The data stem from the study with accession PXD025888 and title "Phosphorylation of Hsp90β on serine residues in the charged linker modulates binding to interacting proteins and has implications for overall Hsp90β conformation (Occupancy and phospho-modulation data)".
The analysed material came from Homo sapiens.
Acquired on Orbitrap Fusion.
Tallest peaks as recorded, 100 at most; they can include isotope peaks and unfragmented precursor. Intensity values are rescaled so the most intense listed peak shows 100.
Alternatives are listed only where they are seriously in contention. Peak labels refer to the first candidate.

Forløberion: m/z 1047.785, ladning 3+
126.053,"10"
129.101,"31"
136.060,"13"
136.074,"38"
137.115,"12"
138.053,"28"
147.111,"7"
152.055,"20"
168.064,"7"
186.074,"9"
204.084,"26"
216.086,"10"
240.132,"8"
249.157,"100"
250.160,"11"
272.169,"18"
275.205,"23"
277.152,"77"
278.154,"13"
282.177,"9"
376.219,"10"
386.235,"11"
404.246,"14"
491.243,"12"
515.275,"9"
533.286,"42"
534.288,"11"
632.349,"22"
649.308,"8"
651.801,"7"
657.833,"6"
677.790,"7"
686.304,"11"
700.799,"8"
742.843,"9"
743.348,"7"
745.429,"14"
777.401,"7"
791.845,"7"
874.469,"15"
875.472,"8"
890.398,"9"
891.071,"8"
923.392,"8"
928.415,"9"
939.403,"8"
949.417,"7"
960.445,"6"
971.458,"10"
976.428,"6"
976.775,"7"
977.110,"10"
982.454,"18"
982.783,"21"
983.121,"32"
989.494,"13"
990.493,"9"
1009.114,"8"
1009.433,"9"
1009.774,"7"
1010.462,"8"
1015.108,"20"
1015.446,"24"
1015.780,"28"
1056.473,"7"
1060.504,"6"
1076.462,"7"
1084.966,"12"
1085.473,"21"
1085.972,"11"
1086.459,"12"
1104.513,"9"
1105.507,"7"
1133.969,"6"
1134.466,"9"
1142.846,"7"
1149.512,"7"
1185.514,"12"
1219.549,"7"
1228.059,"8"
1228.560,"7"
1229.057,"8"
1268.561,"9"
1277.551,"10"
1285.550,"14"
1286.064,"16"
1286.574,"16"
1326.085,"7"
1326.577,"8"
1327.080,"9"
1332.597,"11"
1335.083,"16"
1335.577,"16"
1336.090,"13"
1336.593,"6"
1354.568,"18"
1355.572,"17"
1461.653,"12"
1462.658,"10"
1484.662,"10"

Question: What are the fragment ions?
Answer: 147.111 y1 | 275.205 y2 | 404.246 y3 | 533.286 y4 | 632.349 y5 | 745.429 y6 | 989.494 y8 | 1104.513 y9 | 700.799 y11++ | 1326.085 y23++ | 277.152 b2 | 376.219 b3 | 491.243 b4 | 649.308 b6 | 777.401 b7 | 874.469 b8 | 1332.597 b13 | 1461.653 b14 | 129.101 y1-H2O | 386.235 y3-H2O | 515.275 y4-H2O | 651.801 y11-H3PO4++ | 791.845 y13-H3PO4++ | 1133.969 y20-H3PO4++ | 971.458 b9-NH3 | 657.833 b13-H2O++ | 1085.473 b20-H3PO4++ | 249.157 a2 | 1015.108 precursor-H3PO4+++ | 136.074 immonium Y | 250.160 a2 13C | 278.154 b2 13C | 534.288 y4 13C | 875.472 b8 13C | 990.493 y8 13C | 1015.446 precursor-H3PO4+++ 13C | 1015.780 precursor-H3PO4+++ 13C2 | 1085.972 b20-H3PO4++ 13C | 1086.459 b20-H3PO4++ 13C2 | 1105.507 y9 13C | 1134.466 y20-H3PO4++ 13C | 1326.577 y23++ 13C | 1327.080 y23++ 13C2 | 1462.658 b14 13C

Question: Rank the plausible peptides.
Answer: YLVDGTKPNAGSEEIS(ph)S(ph)EDDELVEEKK 95%

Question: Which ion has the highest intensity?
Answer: Peak at m/z 249.157, assigned a2: the first 2 residues (YL), charge 1+, minus CO.